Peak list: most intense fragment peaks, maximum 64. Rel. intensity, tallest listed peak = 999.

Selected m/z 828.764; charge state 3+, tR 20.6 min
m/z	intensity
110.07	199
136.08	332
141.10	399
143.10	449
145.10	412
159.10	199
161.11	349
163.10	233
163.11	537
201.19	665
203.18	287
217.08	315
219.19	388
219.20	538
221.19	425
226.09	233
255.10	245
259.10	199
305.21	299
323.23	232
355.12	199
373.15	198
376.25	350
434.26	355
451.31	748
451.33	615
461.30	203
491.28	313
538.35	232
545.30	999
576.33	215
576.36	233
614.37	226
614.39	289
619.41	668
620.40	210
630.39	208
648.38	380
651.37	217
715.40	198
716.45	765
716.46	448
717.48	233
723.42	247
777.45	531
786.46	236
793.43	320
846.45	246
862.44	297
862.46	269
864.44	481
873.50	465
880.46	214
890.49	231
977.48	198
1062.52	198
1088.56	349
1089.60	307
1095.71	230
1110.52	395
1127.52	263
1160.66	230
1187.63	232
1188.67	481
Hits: {"(+304.21)-GVDNVDPEFEEILNASK(+304.21)": "medium, 65%", "(+304.21)-EQYDDDLDEK(+304.21)SSK(+304.21)": "very low, 10%"}
Peak identities, assuming the first: 451.31: y1+ | 723.42: y4+ | 538.35: y2+ | 576.33: b3+ | 461.30: b2+

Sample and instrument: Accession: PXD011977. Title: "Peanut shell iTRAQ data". Sample species: Arachis hypogaea. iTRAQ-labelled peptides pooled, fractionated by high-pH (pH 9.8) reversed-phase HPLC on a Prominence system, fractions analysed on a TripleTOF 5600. Sample conditions: run type: fraction series; material: shell; extract: high-pH reversed-phase peptide fraction; itraq channels: mixed treatment conditions. Protein digestion was performed with trypsin. The spectra were recorded on TripleTOF 5600.